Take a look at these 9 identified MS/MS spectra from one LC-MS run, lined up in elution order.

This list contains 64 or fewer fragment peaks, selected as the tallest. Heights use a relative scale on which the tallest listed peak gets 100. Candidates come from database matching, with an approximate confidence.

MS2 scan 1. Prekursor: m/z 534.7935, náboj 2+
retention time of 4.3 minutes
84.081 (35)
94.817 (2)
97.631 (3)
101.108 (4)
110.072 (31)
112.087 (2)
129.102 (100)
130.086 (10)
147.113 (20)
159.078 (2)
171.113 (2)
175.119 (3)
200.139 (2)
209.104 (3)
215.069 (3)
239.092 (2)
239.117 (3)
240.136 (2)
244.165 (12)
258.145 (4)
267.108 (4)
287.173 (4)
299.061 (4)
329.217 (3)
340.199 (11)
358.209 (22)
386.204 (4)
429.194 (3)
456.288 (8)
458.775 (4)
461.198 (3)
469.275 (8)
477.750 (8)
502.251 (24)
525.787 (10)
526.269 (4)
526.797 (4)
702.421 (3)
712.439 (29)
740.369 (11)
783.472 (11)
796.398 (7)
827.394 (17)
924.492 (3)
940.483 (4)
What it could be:
* KLSPSGHNTK, 90%
Calculated mass: 1067.5724 Da
Bonds covered: 4 of 9
Peak labels:
| m/z | ion |
|---|---|
| 147.11 | y1 |
| 740.37 | y7 |
| 827.39 | y8 |
| 940.48 | y9 |
| 329.22 | b3 |
| 129.10 | y1-H2O |
| 130.09 | y1-NH3 |
| 101.11 | a1 |
| 525.79 | parent-H2O(2+) |
| 84.08 | K-NH3 immonium |
| 110.07 | H immonium |

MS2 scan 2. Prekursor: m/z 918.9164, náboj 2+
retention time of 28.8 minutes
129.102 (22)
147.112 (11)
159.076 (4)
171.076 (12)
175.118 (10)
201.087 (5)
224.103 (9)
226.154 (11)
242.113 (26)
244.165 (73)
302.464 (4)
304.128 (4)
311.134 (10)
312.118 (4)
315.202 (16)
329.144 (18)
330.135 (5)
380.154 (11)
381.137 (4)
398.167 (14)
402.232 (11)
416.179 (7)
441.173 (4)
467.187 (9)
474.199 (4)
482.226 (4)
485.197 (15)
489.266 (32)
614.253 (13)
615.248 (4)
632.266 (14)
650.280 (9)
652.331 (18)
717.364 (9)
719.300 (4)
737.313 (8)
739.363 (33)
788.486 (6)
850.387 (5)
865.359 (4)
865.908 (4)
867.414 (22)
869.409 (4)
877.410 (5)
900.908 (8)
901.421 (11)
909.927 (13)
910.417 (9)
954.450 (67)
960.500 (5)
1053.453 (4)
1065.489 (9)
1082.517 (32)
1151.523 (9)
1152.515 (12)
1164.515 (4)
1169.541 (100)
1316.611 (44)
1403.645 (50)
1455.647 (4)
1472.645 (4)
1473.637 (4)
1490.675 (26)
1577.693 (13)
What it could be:
* GTTSSSFSQSQSYSSAPK, 99%
Calculated mass: 1835.8174 Da
Bonds covered: 16 of 17
Peak labels:
| m/z | ion |
|---|---|
| 147.11 | y1 |
| 244.17 | y2 |
| 315.20 | y3 |
| 402.23 | y4 |
| 489.27 | y5 |
| 652.33 | y6 |
| 739.36 | y7 |
| 867.41 | y8 |
| 954.45 | y9 |
| 1082.52 | y10 |
| 1169.54 | y11 |
| 1316.61 | y12 |
| 1403.65 | y13 |
| 1490.68 | y14 |
| 1577.69 | y15 |
| 159.08 | b2 |
| 129.10 | y1-H2O |
| 226.15 | y2-H2O |
| 850.39 | y8-NH3 |
| 1065.49 | y10-NH3 |
| 1151.52 | y11-H2O |
| 1152.52 | y11-NH3 |
| 1472.65 | y14-H2O |
| 1473.64 | y14-NH3 |
| 242.11 | b3-H2O |
| 329.14 | b4-H2O |
| 416.18 | b5-H2O |
| 650.28 | b7-H2O |
| 737.31 | b8-H2O |
| 865.36 | b9-H2O |

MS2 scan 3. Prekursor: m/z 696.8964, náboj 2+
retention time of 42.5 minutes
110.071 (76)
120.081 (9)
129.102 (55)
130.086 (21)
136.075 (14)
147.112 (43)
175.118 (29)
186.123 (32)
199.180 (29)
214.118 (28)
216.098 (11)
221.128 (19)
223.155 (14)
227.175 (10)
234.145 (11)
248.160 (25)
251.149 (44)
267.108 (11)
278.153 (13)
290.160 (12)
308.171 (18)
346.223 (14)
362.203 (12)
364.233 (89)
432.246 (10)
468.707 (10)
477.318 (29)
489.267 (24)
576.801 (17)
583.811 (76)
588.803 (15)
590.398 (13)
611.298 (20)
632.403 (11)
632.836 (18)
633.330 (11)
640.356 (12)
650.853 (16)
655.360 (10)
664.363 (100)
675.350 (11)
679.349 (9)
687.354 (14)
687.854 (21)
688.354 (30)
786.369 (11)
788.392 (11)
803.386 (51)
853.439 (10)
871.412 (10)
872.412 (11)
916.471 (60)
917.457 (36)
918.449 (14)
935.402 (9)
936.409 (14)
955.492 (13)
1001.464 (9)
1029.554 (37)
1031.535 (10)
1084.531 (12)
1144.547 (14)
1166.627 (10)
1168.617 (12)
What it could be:
* ILHLLGQEGPTSK, 99%
Calculated mass: 1391.7773 Da
Bonds covered: 9 of 12
Peak labels:
| m/z | ion |
|---|---|
| 147.11 | y1 |
| 234.15 | y2 |
| 432.25 | y4 |
| 489.27 | y5 |
| 803.39 | y8 |
| 916.47 | y9 |
| 1029.55 | y10 |
| 583.81 | y11(2+) |
| 640.36 | y12(2+) |
| 227.18 | b2 |
| 364.23 | b3 |
| 477.32 | b4 |
| 590.40 | b5 |
| 129.10 | y1-H2O |
| 130.09 | y1-NH3 |
| 786.37 | y8-NH3 |
| 346.22 | b3-H2O |
| 199.18 | a2 |
| 223.16 | internal LH-CO |
| 251.15 | internal LH |
| 110.07 | H immonium |

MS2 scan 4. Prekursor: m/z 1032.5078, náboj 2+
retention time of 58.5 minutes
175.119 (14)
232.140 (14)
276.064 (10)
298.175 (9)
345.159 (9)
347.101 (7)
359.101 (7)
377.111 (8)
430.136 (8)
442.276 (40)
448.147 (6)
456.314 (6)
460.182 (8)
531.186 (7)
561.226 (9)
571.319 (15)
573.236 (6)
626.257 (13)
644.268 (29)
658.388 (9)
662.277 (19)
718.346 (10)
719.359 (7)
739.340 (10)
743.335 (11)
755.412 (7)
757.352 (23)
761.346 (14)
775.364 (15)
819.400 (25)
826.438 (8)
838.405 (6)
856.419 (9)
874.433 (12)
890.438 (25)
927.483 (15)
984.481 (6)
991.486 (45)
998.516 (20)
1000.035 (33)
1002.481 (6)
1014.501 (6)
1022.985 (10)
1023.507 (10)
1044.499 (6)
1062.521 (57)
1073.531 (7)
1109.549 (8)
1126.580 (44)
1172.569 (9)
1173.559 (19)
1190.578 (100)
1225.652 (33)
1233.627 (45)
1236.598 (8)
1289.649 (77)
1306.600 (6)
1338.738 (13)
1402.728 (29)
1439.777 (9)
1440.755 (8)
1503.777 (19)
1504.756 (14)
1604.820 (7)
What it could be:
* IAC(cam)DTTLVQATATM(ox)EPIGR, 99%
Calculated mass: 2063.0027 Da
Bonds covered: 15 of 18
Peak labels:
| m/z | ion |
|---|---|
| 175.12 | y1 |
| 232.14 | y2 |
| 442.28 | y4 |
| 571.32 | y5 |
| 718.35 | y6 |
| 819.40 | y7 |
| 890.44 | y8 |
| 991.49 | y9 |
| 1062.52 | y10 |
| 1190.58 | y11 |
| 1289.65 | y12 |
| 1402.73 | y13 |
| 1503.78 | y14 |
| 1604.82 | y15 |
| 345.16 | b3 |
| 460.18 | b4 |
| 561.23 | b5 |
| 662.28 | b6 |
| 775.36 | b7 |
| 874.43 | b8 |
| 1002.48 | b9 |
| 1073.53 | b10 |
| 826.44 | y8-CH4SO |
| 927.48 | y9-CH4SO |
| 1126.58 | y11-CH4SO |
| 1172.57 | y11-H2O |
| 1173.56 | y11-NH3 |
| 1225.65 | y12-CH4SO |
| 1338.74 | y13-CH4SO |
| 1439.78 | y14-CH4SO |
| 644.27 | b6-H2O |
| 757.35 | b7-H2O |
| 856.42 | b8-H2O |
| 984.48 | b9-H2O |
| 1023.51 | parent-H2O(2+) |
| 276.06 | internal C(cam)D |
| 347.10 | internal AC(cam)D |
| 359.10 | internal C(cam)DT-H2O |
| 377.11 | internal C(cam)DT |
| 448.15 | internal AC(cam)DT |

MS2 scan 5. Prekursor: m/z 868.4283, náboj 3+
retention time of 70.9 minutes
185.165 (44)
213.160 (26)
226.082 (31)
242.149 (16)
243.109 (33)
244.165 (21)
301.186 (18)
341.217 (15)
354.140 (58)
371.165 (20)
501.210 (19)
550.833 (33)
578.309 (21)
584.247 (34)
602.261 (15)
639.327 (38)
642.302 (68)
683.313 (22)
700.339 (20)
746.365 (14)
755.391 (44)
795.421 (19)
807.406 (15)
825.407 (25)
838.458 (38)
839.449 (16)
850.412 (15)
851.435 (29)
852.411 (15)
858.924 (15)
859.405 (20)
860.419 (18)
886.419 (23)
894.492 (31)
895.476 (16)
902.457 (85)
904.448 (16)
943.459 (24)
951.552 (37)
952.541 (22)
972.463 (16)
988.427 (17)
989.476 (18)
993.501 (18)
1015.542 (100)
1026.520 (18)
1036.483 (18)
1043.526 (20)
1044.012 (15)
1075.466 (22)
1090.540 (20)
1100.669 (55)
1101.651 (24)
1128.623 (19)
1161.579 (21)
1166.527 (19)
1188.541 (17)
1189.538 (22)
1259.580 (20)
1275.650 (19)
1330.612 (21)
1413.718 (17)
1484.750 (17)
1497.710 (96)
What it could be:
* QNQFTVNASEAGNNILFIGM(ox)HGPK, 99%
Calculated mass: 2602.2598 Da
Bonds covered: 14 of 23
Peak labels:
| m/z | ion |
|---|---|
| 244.17 | y2 |
| 301.19 | y3 |
| 642.30 | y6 |
| 755.39 | y7 |
| 902.46 | y8 |
| 1015.54 | y9 |
| 1128.62 | y10 |
| 1413.72 | y13 |
| 1484.75 | y14 |
| 807.41 | y15(2+) |
| 943.46 | y18(2+) |
| 1043.53 | y20(2+) |
| 243.11 | b2 |
| 371.17 | b3 |
| 838.46 | y8-CH4SO |
| 226.08 | b2-NH3 |
| 354.14 | b3-NH3 |
| 501.21 | b4-NH3 |
| 602.26 | b5-NH3 |
| 700.34 | b6-H2O |
| 886.42 | b8-NH3 |
| 972.46 | b9-H2O |
| 341.22 | internal NIL |

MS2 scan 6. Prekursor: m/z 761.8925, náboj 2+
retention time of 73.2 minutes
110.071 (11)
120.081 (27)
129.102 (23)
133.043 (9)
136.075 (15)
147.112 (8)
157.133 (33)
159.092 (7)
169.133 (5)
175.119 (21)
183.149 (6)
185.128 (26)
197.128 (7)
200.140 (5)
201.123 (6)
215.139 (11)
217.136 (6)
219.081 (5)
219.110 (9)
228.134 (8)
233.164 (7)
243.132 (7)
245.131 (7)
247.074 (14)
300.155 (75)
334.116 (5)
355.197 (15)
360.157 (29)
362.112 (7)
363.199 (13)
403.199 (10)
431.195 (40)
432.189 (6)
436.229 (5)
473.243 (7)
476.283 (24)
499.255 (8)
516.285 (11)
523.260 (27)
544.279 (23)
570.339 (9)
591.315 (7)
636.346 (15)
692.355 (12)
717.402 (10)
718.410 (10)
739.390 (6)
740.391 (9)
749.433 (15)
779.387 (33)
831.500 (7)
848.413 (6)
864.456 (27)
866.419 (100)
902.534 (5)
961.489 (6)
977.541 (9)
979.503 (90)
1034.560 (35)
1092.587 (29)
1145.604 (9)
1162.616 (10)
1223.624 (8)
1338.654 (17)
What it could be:
* AIDMLLSSTDISTR, 99%
Calculated mass: 1521.7709 Da
Bonds covered: 10 of 13
Peak labels:
| m/z | ion |
|---|---|
| 175.12 | y1 |
| 363.20 | y3 |
| 476.28 | y4 |
| 692.36 | y6 |
| 779.39 | y7 |
| 866.42 | y8 |
| 979.50 | y9 |
| 1092.59 | y10 |
| 1223.62 | y11 |
| 1338.65 | y12 |
| 185.13 | b2 |
| 300.16 | b3 |
| 431.20 | b4 |
| 544.28 | b5 |
| 848.41 | y8-H2O |
| 961.49 | y9-H2O |
| 157.13 | a2 |
| 403.20 | a4 |
| 516.29 | a5 |
| 201.12 | internal LS |
| 217.14 | internal ML-CO |
| 219.08 | internal DM-CO |
| 245.13 | internal ML |
| 247.07 | internal DM |
| 360.16 | internal IDM |
| 473.24 | internal IDML |
Likely co-fragmented peptide: SGGC(cam)QGLDLISNFR/2 at m/z 762.37, with b4 362.11, y3 436.23, y4 523.26, y5 636.35, y6 749.43, y7 864.46, y8 977.54, y9 1034.56, y10 1162.62

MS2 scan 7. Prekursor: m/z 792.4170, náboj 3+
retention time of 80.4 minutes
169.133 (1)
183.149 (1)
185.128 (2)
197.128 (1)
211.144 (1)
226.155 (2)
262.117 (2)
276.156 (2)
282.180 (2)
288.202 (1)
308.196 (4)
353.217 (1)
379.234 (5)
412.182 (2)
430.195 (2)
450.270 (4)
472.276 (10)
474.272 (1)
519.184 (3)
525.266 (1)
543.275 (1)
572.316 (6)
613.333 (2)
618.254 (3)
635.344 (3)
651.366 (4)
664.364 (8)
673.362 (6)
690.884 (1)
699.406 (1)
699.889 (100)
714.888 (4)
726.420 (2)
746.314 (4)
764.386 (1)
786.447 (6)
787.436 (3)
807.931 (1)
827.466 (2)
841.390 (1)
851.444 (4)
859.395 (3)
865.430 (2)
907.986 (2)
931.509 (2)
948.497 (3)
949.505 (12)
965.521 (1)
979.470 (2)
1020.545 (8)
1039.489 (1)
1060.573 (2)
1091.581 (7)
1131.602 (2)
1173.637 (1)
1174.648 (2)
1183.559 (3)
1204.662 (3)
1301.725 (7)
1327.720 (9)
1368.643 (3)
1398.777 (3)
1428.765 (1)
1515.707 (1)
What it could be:
* SSTTALLSWTPVAEETVKGELR, 90%
Calculated mass: 2374.2380 Da
Bonds covered: 9 of 21
Peak labels:
| m/z | ion |
|---|---|
| 288.20 | y2 |
| 474.27 | y4 |
| 1060.57 | y9 |
| 1131.60 | y10 |
| 1327.72 | y12 |
| 664.36 | y12(2+) |
| 1428.77 | y13 |
| 714.89 | y13(2+) |
| 807.93 | y14(2+) |
| 851.44 | y15(2+) |
| 907.99 | y16(2+) |
| 430.20 | b5-H2O |
| 543.28 | b6-H2O |
Likely co-fragmented peptide: AIPPLAAYLTPQATR/2 at m/z 791.95, with b2 185.13, b3 282.18, b4 379.23, y5 572.32, y6 673.36, y7 786.45, y8 949.51, y9 1020.55, y10 1091.58, y11 1204.66, y12 1301.73, y13 1398.78

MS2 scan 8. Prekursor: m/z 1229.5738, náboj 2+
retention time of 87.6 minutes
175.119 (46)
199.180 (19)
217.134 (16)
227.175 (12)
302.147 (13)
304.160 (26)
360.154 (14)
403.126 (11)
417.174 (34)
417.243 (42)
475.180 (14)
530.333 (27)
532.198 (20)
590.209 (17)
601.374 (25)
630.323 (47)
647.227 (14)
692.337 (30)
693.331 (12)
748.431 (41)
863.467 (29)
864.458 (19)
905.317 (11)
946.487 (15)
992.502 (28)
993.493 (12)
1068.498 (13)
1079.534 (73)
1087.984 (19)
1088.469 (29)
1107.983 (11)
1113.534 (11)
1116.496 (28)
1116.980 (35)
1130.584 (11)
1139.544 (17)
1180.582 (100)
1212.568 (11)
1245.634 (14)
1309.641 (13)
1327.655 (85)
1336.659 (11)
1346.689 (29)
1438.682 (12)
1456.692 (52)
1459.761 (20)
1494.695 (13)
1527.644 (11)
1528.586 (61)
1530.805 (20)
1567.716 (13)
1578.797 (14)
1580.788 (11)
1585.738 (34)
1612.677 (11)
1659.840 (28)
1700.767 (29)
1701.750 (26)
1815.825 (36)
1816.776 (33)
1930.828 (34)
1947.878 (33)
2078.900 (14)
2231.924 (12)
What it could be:
* ILGPFDDDEEFTSEDFALLER, 99%
Calculated mass: 2457.1224 Da
Bonds covered: 18 of 20
Peak labels:
| m/z | ion |
|---|---|
| 175.12 | y1 |
| 304.16 | y2 |
| 417.24 | y3 |
| 530.33 | y4 |
| 601.37 | y5 |
| 748.43 | y6 |
| 863.47 | y7 |
| 992.50 | y8 |
| 1079.53 | y9 |
| 1180.58 | y10 |
| 1327.66 | y11 |
| 1456.69 | y12 |
| 1585.74 | y13 |
| 1700.77 | y14 |
| 1815.83 | y15 |
| 1930.83 | y16 |
| 1087.98 | y18(2+) |
| 2231.92 | y19 |
| 1116.50 | y19(2+) |
| 227.18 | b2 |
| 1309.64 | y11-H2O |
| 1438.68 | y12-H2O |
| 1567.72 | y13-H2O |
| 1107.98 | y19-NH3(2+) |
| 199.18 | a2 |
| 302.15 | internal GPF |
| 360.15 | internal PFD |
| 417.17 | internal GPFD |
| 475.18 | internal PFDD |
| 590.21 | internal PFDDD |

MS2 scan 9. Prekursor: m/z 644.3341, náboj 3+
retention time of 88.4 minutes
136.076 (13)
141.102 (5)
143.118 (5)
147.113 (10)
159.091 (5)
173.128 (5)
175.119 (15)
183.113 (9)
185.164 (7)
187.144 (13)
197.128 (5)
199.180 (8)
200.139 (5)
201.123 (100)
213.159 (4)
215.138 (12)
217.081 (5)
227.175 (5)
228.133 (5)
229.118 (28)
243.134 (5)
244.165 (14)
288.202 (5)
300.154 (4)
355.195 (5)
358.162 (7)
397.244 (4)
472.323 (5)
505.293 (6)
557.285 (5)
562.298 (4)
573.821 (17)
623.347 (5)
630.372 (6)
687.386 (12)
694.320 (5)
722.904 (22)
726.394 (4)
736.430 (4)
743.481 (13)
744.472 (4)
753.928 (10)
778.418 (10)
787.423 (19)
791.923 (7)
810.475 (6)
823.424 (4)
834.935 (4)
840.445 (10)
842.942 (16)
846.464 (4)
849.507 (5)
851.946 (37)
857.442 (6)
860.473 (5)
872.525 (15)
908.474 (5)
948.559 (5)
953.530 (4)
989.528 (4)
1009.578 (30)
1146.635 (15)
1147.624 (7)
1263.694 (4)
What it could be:
* DLEEANIHHESALAILR, 90%
Calculated mass: 1929.9908 Da
Bonds covered: 11 of 16
Peak labels:
| m/z | ion |
|---|---|
| 175.12 | y1 |
| 288.20 | y2 |
| 472.32 | y4 |
| 743.48 | y7 |
| 872.53 | y8 |
| 1009.58 | y9 |
| 505.29 | y9(2+) |
| 1146.64 | y10 |
| 573.82 | y10(2+) |
| 687.39 | y12(2+) |
| 722.90 | y13(2+) |
| 787.42 | y14(2+) |
| 851.95 | y15(2+) |
| 229.12 | b2 |
| 358.16 | b3 |
| 778.42 | y14-H2O(2+) |
| 842.94 | y15-H2O(2+) |
| 201.12 | a2 |
| 199.18 | internal IL-CO |
| 200.14 | internal NI-CO |
| 215.14 | internal LE-CO |
| 217.08 | internal ES |
| 227.18 | internal IL |
| 228.13 | internal NI |
| 243.13 | internal LE |

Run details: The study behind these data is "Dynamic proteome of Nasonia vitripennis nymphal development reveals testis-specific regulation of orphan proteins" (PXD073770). The sample was sourced from Nasonia vitripennis. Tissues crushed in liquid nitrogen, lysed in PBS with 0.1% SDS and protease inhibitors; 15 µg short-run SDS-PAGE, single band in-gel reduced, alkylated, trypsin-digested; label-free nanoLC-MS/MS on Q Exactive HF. Proteolytic enzyme: trypsin. Acquisition instrument: Q Exactive HF.